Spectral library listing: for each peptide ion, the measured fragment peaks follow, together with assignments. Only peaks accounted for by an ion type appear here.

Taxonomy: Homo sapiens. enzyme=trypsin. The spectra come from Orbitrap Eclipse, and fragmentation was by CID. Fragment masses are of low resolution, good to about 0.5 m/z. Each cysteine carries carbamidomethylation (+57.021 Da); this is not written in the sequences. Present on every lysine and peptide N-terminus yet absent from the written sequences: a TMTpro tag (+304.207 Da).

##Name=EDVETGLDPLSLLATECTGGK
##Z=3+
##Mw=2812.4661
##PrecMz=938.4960
│ m/e │ Abund │ assignment │
│ 844.1 │ 100 │ b13++ │
│ 879.7 │ 100 │ b14++ │
│ 985.6 │ 93 │ b16-H2O++ │
│ 778.6 │ 81 │ b12-H2O++ │
│ 826.4 │ 68 │ y5+ │
│ 565.3 │ 54 │ y3+ │
│ 1163.5 │ 46 │ b8+ │
│ 666.4 │ 43 │ y4+ │
│ 451.3 │ 40 │ y1+ │
│ 921.1 │ 38 │ b15-H2O++ │
│ 508.4 │ 37 │ y2+ │
│ 1144.7 │ 35 │ b19-H2O++ │
│ 1056.5 │ 33 │ y7+ │
│ 1164.5 │ 31 │ b8+ 13C │
│ 1048.5 │ 28 │ b7+ │
│ 687.5 │ 27 │ b10++ │
│ 955.5 │ 25 │ y6+ │
│ 1127.6 │ 22 │ y8+ │
│ 564.4 │ 20 │ y8++ │
│ 827.4 │ 19 │ y5+ 13C │
│ 1057.5 │ 18 │ y7+ 13C │
│ 777.4 │ 15 │ b4+ or y12++ │
│ 1109.5 │ 15 │ y8-H2O+ │
│ 1128.6 │ 14 │ y8+ 13C │
│ 1049.5 │ 14 │ b7+ 13C │
│ 787.6 │ 14 │ b12++ │
│ 722.0 │ 13 │ b11-H2O++ │
│ 1688.0 │ 12 │ b13+ 13C │
│ 956.5 │ 12 │ y6+ 13C │
│ 1686.8 │ 12 │ b13+ │
│ 1116.1 │ 11 │ b18-H2O++ │
│ 808.4 │ 10 │ y5-H2O+ │
│ 648.3 │ 10 │ b3+ │
│ 667.4 │ 10 │ y4+ 13C │
│ 1240.7 │ 10 │ y9+ │
│ 1074.6 │ 9 │ b17++ or y18-H2O++ │
│ 1110.6 │ 9 │ y8-H2O+ 13C │
│ 1373.7 │ 9 │ b10+ │
│ 994.6 │ 9 │ b16++ │
//
Estimated confidence: high